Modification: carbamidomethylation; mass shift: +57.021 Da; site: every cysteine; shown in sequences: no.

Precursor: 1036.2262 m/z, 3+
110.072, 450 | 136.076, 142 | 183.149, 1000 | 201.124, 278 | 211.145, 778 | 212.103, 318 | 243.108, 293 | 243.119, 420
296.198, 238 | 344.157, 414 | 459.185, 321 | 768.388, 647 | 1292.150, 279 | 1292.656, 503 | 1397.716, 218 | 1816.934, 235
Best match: ISLPLPNFSSLNLRETNLESLPLVDTHS
Conf.: low
Labelled peaks:
110.072, 450 = immonium H | 136.076, 142 = ? | 183.149, 1000 = internal LP-CO | 201.124, 278 = b2 | 211.145, 778 = internal LP | 212.103, 318 = internal PN | 243.108, 293 = y2 | 243.119, 420 = ?
296.198, 238 = b3-H2O | 344.157, 414 = y3 | 459.185, 321 = y4 | 768.388, 647 = y7 | 1292.150, 279 = y23++ | 1292.656, 503 = y23++ 13C | 1397.716, 218 = ? | 1816.934, 235 = ?

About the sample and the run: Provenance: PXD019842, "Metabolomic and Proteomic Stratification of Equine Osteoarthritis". The sample under study is from Equus caballus. Synovial fluid treated with hyaluronidase and filtered; native or ProteoMiner-depleted; trypsin (plus Lys-C for depleted) digestion; nanoLC Q Exactive, 60, 90 or 120 min gradients. Recorded for this sample: material: synovial fluid; extract: ProteoMiner depleted. Enzyme: trypsin. The mass spectrometer was Q Exactive.